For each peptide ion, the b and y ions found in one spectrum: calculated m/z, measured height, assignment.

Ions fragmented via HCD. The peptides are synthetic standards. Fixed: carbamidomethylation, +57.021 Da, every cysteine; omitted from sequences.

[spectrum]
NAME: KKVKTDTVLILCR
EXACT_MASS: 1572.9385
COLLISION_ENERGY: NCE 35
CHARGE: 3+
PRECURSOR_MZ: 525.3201
# mz|RelativeIntensity|assignment
129.102|50|b2++
175.119|19|y1
224.620|2|y3++
257.197|5|b2
281.163|4|y4++
335.150|19|y2
337.705|2|y5++
350.721|5|b6++
356.266|9|b3
401.245|8|b7++
448.234|85|y3
450.779|18|b8++
484.361|4|b4
507.321|12|b9++
561.318|100|y4
563.863|2|b10++
585.408|2|b5
609.847|4|y10++
659.382|2|y11++
674.402|99|y5
700.435|6|b6
723.429|4|y12++
773.470|12|y6
801.483|8|b7
874.518|6|y7
900.551|12|b8
989.545|3|y8
1013.635|7|b9
1090.593|5|y9

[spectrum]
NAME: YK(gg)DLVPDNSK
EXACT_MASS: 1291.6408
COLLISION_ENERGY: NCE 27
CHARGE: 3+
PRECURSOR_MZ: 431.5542
# mz|RelativeIntensity|assignment
136.074|4|immonium Y
147.113|2|y1
234.145|3|y2
280.637|36|y5++
330.172|1|y6++
348.188|10|y3
406.208|2|b2
463.215|11|y4
521.235|5|b3
560.267|100|y5
634.320|37|b4
659.336|1|y6
733.388|5|b5

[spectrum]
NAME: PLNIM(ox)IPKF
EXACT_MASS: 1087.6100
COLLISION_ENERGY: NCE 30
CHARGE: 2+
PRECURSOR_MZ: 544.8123
# mz|RelativeIntensity|assignment
166.086|12|y1
211.144|65|b2
294.181|21|y2
325.187|51|b3
391.234|100|y3
438.271|18|b4
462.273|2|b8++
496.286|3|y8++
504.318|17|y4
585.307|49|b5
651.353|22|y5
698.391|47|b6
764.438|17|y6
795.443|5|b7
878.480|84|y7
923.538|2|b8
991.565|33|y8

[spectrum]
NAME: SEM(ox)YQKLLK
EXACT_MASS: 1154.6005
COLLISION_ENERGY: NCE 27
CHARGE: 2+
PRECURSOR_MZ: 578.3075
# mz|RelativeIntensity|assignment
147.113|66|y1
217.082|41|b2
260.197|33|y2
364.117|19|b3
373.281|15|y3
392.171|3|b6++
448.713|6|b7++
470.270|100|y7++
501.376|15|y4
505.255|2|b8++
527.181|6|b4
534.792|21|y8++
629.434|16|y5
655.239|10|b5
783.334|7|b6
792.498|34|y6
896.418|24|b7
939.533|25|y7
1009.502|28|b8
1068.576|2|y8

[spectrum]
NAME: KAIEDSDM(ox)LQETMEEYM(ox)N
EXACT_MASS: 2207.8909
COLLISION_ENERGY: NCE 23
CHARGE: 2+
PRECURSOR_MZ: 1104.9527
# mz|RelativeIntensity|assignment
280.096|100|y2
313.223|11|b3
443.159|84|y3
557.293|12|b5
572.202|11|y4
701.245|18|y5
759.352|13|b7
819.355|14|b14++
832.285|22|y6
883.877|45|b15++
906.387|15|b8
933.333|30|y7
965.408|23|b16++
1019.471|32|b9
1062.375|22|y8
1147.530|48|b10
1190.434|9|y9
1276.573|39|b11
1377.620|16|b12
1508.661|10|b13

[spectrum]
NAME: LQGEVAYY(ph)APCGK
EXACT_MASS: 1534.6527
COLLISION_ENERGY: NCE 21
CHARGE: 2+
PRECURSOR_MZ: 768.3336
# mz|RelativeIntensity|assignment
147.113|2|y1
204.134|6|y2
242.150|56|b2
299.171|8|b3
428.214|28|b4
461.218|30|y4
527.282|35|b5
532.255|20|y5
554.730|1|y9++
598.320|27|b6
647.762|3|y11++
711.792|16|y12++
761.383|14|b7
775.284|41|y6
938.348|56|y7
1004.412|11|b8
1009.385|100|y8
1075.450|17|b9
1108.453|40|y9
1237.496|2|y10
1294.517|60|y11
1332.533|5|b11

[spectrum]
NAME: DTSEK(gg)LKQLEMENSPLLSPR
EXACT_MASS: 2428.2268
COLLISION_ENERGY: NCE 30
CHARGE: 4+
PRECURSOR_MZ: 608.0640
# mz|RelativeIntensity|assignment
175.119|8|y1
180.106|2|y3++
217.082|16|b2
236.648|3|y4++
272.172|10|y2
341.716|65|y6++
359.204|43|y3
385.232|7|y7++
433.157|3|b4
472.288|100|y4
579.312|4|b9++
583.277|7|b14+++
585.372|49|y5
643.833|13|b10++
675.294|4|b5
682.425|84|y6
709.353|15|b11++
769.457|9|y7
773.875|17|b12++
788.378|10|b6
830.896|12|b13++
874.412|25|b14++
883.500|6|y8
1157.616|5|b9
1286.659|4|b10

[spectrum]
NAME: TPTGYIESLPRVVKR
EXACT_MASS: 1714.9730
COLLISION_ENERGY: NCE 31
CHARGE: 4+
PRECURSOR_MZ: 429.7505
# mz|RelativeIntensity|assignment
175.119|18|y1
199.108|4|b2
252.173|10|y6+++
300.155|1|b3
303.214|2|y2
329.230|4|y5++
357.177|9|b4
377.756|100|y6++
402.282|1|y3
434.298|10|y7++
477.814|66|y8++
520.240|26|b5
542.335|54|y9++
598.877|7|y10++
633.324|8|b6
657.452|1|y5
754.505|3|y6
762.367|2|b7
849.399|2|b8

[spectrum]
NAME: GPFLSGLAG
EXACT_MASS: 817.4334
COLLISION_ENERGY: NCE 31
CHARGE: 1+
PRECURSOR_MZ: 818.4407
# mz|RelativeIntensity|assignment
147.076|3|y2
155.081|37|b2
302.150|100|b3
404.214|5|y5
415.234|17|b4
502.266|20|b5
559.287|28|b6
672.372|20|b7
743.409|13|b8

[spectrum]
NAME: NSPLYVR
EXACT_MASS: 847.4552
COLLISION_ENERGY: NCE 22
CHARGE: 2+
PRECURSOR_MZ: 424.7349
# mz|RelativeIntensity|assignment
175.119|2|y1
202.082|26|b2
274.187|3|y2
299.135|1|b3
324.197|100|y5++
367.713|11|y6++
437.251|14|y3
550.335|11|y4
647.388|82|y5
734.420|3|y6

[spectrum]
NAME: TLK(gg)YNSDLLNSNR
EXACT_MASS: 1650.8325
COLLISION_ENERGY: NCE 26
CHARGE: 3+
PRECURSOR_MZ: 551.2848
# mz|RelativeIntensity|assignment
175.119|2|y1
215.139|17|b2
245.622|2|y4++
289.162|2|y2
302.164|6|y5++
358.706|5|y6++
376.194|19|y3
411.211|2|b6++
457.277|9|b3
468.725|9|b7++
490.237|100|y4
516.757|6|y9++
525.267|9|b8++
598.289|2|y10++
603.321|62|y5
620.340|4|b4
716.405|16|y6
719.358|33|y11++
734.383|11|b5
821.415|2|b6
831.432|8|y7
936.442|25|b7
1032.507|8|y9
1049.526|24|b8

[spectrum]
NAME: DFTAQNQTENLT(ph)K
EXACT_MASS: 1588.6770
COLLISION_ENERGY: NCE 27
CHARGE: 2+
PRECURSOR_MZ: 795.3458
# mz|RelativeIntensity|assignment
147.113|13|y1
263.103|63|b2
328.127|18|y2
364.150|70|b3
435.187|17|b4
555.254|27|y4
563.246|23|b5
578.256|15|y9++
664.298|28|y11++
684.296|26|y5
737.832|31|y12++
785.344|45|y6
805.348|13|b7
1027.446|100|y8
1155.504|19|y9
1226.541|49|y10
1262.565|13|b11
1327.589|25|y11

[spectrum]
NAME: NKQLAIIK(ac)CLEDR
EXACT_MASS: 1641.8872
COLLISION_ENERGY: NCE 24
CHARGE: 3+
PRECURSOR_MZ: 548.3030
# mz|RelativeIntensity|assignment
175.119|5|y1
243.145|5|b2
266.640|1|y4++
278.166|7|b5++
290.146|10|y2
334.708|6|b6++
346.655|13|y5++
391.250|3|b7++
419.188|23|y3
431.708|35|y6++
476.303|15|b8++
484.288|10|b4
488.250|54|y7++
532.273|26|y4
544.792|12|y8++
555.325|38|b5
556.318|8|b9++
580.311|5|y9++
668.409|80|b6
692.303|100|y5
700.882|1|y11++
781.493|24|b7
862.409|79|y6
951.599|10|b8
975.493|34|y7
1088.577|2|y8
1111.629|2|b9

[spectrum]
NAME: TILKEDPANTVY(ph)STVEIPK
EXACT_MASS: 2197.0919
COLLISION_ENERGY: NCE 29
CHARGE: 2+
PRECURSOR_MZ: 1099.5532
# mz|RelativeIntensity|assignment
147.113|3|y1
215.139|13|b2
244.166|100|y2
328.223|9|b3
357.250|17|y3
456.318|3|b4
486.292|11|y4
585.361|16|y5
700.388|69|b6
713.337|4|b12++
773.440|3|y7
856.911|3|b15++
868.477|10|b8
921.432|12|b16++
935.945|20|y16++
977.974|3|b17++
982.520|3|b9
992.487|33|y17++
1016.470|7|y8
1182.636|9|b11
1216.586|8|y10
1330.629|4|y11
1498.719|59|y13
1613.746|13|y14
1712.814|4|b15
1742.788|8|y15
1841.857|13|b16
1954.941|24|b17